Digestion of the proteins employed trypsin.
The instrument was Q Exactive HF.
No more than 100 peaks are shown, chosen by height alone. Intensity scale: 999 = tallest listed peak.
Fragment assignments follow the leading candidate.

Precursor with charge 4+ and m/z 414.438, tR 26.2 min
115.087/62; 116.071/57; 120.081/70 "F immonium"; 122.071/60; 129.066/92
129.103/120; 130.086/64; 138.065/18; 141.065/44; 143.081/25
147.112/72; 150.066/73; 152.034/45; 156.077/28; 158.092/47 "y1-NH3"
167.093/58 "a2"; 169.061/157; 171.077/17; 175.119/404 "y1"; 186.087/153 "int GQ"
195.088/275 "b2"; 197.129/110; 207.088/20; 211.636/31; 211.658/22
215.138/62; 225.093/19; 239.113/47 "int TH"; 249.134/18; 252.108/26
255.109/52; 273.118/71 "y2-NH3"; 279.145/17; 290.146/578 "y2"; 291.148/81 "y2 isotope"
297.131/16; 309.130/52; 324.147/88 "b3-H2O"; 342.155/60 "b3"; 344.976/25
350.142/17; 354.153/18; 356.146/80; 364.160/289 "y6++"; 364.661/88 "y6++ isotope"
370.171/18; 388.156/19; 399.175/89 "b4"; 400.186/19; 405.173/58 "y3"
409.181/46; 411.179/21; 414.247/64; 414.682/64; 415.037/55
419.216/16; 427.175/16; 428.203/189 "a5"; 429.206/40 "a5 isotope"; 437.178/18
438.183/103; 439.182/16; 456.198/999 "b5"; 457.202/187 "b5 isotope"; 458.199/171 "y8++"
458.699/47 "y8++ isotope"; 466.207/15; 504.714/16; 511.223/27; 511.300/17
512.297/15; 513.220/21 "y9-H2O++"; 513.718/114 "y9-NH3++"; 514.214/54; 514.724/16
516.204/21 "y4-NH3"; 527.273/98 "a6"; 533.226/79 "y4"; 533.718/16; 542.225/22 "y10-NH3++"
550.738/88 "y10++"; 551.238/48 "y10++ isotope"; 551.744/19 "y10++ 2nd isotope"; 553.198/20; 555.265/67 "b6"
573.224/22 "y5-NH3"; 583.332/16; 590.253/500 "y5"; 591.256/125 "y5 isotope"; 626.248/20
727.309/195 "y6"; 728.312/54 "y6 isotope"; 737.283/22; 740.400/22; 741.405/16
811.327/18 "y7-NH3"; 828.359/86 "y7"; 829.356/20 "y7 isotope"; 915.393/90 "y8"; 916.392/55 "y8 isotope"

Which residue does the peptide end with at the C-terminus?
R (arginine).

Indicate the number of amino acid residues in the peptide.
Number of residues: 16.

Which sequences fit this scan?
HGFGGVGQSTHGQDDR
Certainty: 99%
Other possibilities: none close

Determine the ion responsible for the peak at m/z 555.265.
Ion b6 is the peak at m/z 555.265: the first 6 residues (HGFGGV), charge 1+.

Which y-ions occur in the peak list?
y1, y2, y3, y4, y5, y6, y7, y8 and y10.

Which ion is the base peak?
The peak at m/z 456.198 is b5: the first 5 residues (HGFGG), charge 1+.

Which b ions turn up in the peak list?
b2, b3, b4, b5 and b6.